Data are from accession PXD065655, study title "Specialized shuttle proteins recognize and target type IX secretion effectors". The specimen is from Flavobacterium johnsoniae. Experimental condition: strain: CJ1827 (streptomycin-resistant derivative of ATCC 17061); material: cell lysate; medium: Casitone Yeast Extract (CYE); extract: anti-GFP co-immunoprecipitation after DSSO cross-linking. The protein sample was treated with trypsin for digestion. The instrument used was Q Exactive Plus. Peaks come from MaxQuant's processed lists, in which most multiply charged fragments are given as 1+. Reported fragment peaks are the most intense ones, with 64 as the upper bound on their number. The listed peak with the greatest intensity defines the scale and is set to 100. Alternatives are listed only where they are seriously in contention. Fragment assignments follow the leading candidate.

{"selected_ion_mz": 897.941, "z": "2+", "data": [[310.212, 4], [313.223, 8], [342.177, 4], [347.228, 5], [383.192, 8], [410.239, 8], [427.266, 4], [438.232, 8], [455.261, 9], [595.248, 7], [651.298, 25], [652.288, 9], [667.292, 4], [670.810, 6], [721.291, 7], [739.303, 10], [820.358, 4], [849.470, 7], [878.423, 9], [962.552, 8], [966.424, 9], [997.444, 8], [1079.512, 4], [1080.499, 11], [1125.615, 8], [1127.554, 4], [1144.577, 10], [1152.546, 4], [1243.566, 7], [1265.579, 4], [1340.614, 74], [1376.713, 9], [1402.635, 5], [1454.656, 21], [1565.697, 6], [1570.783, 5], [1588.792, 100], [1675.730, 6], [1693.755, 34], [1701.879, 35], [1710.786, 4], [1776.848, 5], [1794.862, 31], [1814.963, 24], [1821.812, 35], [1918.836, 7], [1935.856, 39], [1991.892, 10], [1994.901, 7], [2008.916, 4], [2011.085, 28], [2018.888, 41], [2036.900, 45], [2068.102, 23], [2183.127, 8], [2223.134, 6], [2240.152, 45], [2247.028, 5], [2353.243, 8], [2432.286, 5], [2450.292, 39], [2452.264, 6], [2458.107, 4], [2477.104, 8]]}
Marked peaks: 651.298 y5, 878.423 y7, 1080.499 y8, 1243.566 y9, 1340.614 y10, 670.810 y10^2, 1454.656 y11, 455.261 b5, 1144.577 b10, 438.232 b5-NH3, 1127.554 b10-NH3, 427.266 a5, 1794.862 precursor
Plausible peptides:
1. LGGLNPYW(+15.99)NIPDEYK (weak, 40%)
Precursor neutral mass: 1793.867 Da